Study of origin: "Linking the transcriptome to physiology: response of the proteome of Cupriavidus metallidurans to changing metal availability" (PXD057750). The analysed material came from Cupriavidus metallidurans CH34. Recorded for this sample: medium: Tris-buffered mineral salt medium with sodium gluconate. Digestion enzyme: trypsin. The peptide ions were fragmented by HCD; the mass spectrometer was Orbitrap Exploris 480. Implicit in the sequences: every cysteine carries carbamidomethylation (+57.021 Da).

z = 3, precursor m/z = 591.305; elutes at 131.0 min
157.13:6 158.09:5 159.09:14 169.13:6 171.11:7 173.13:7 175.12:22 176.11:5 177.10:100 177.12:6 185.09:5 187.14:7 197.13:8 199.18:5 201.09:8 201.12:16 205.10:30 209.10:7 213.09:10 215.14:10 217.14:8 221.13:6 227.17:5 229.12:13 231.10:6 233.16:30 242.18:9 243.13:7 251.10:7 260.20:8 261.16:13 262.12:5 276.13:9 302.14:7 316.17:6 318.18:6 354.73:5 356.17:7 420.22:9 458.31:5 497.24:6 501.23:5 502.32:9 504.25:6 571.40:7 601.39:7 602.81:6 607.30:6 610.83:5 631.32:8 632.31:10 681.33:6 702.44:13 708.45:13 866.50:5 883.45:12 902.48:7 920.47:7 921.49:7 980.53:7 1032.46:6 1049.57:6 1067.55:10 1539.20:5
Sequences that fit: {"FTTEAEIDYTVELLK": "good"}
Modifications: none; Bonds covered: 6 of 14; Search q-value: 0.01; From protein: Cysteine desulfurase IscS (iscS, Q1LPL5); Location: 362-376; Taxon: Cupriavidus metallidurans; Neutral mass: 1770.893 Da
Marked peaks: y2 = 260.20, y3^2+ = 187.14, y4 = 502.32, y5 = 601.39, y6 = 702.44, y8 = 980.53, y2-H2O = 242.18, a2 = 221.13